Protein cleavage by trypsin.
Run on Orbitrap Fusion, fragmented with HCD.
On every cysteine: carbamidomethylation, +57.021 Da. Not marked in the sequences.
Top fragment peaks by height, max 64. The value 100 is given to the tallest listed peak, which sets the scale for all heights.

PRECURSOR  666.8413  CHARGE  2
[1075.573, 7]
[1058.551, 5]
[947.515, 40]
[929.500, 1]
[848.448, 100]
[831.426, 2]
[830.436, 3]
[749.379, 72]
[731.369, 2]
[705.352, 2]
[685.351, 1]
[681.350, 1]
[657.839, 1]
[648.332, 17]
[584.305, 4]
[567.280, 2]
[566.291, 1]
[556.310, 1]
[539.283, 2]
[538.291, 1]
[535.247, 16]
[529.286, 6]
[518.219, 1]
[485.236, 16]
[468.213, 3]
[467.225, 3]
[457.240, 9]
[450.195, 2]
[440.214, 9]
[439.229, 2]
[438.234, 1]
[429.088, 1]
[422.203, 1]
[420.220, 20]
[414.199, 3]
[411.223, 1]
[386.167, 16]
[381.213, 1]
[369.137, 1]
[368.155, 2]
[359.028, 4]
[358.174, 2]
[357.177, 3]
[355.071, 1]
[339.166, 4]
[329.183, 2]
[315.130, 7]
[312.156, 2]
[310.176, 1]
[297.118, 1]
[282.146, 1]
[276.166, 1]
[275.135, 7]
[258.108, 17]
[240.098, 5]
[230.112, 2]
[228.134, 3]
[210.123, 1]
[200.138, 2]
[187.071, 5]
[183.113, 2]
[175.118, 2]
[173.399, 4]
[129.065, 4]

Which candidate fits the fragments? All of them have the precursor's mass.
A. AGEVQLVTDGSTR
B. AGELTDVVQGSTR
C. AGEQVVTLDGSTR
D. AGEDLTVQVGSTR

AGEQVVTLDGSTR, labeled C. Tally of matched b and y ions: 11 for A, 7 for B, 16 for C and 7 for D.

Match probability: 0.99
Peak identities:
- b2, 129.065
- y1, 175.118
- int GE, 187.071
- int QV-CO, 200.138
- int QV, 228.134
- a3, 230.112
- b3-H2O, 240.098
- b3, 258.108
- y2, 276.166
- int GEQ-H2O, 297.118
- int GEQ, 315.130
- int EQV-H2O, 339.166
- int EQV, 357.177
- a4, 358.174
- b4-H2O, 368.155
- b4-NH3, 369.137
- b4, 386.167
- int GEQV, 414.199
- y4, 420.220
- a5, 457.240
- b5-H2O, 467.225
- b5-NH3, 468.213
- b5, 485.236
- y5-NH3, 518.219
- y10-H2O^2, 529.286
- y5, 535.247
- y10^2, 538.291
- a6, 556.310
- b6-H2O, 566.291
- b6-NH3, 567.280
- b6, 584.305
- y6, 648.332
- parent-H2O^2, 657.839
- b7, 685.351
- y7-H2O, 731.369
- y7, 749.379
- y8-H2O, 830.436
- y8-NH3, 831.426
- y8, 848.448
- y9-H2O, 929.500
- y9, 947.515
- y10-NH3, 1058.551
- y10, 1075.573